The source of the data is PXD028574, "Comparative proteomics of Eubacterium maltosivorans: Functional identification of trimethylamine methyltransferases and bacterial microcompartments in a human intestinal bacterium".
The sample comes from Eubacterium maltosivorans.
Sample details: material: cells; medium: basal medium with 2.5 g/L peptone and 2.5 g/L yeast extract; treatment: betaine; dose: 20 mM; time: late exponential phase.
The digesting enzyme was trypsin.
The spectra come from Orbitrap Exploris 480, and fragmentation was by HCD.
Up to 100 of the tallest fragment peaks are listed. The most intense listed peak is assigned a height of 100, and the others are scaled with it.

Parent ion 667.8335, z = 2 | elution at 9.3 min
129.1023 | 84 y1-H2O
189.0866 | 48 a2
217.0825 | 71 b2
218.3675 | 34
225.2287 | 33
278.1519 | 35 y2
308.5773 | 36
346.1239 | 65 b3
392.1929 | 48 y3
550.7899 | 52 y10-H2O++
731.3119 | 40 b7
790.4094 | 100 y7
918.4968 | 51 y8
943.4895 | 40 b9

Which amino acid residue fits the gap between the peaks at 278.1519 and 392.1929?
Observed 114.0410, residue mass 114.0429, matched to asparagine (N).

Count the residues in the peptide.
Its length is 12 residues.

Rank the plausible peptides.
1. SEEAKGEIVNMK 99%

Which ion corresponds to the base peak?
The ion at m/z 790.4094 is y7, corresponding to the last 7 residues (GEIVNMK), charge 1+.